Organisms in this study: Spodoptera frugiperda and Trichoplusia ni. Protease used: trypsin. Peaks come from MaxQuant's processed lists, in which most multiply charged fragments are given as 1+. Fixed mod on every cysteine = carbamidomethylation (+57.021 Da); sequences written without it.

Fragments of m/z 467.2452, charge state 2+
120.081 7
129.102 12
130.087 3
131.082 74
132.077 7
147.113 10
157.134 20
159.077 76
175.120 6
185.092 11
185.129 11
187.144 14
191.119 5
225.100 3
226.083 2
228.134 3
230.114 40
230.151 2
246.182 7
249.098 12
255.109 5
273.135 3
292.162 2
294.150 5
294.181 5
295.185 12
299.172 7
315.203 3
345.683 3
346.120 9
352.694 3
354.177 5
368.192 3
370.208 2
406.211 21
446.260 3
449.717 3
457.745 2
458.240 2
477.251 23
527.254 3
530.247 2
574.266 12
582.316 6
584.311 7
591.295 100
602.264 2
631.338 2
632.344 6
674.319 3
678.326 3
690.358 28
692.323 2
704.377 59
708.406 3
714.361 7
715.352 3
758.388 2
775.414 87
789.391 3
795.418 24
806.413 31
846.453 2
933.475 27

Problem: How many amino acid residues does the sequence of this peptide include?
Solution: 9 residues long.

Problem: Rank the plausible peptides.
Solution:
#1 SAALNACVK | almost certain, 99%

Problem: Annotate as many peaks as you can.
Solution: 129.102 y1-18, 130.087 y1-17, 131.082 a2, 147.113 y1, 157.134 int. AL-28, 159.077 b2, 185.129 int. AL, 228.134 int. LN, 230.114 b3, 246.182 y2, 299.172 int. ALN, 346.120 int. NAC, 352.694 y6^2, 370.208 int. AALN, 406.211 y3, 458.240 precursor-18^2, 477.251 y4, 574.266 y5-17, 591.295 y5, 704.377 y6, 758.388 y7-17, 775.414 y7, 846.453 y8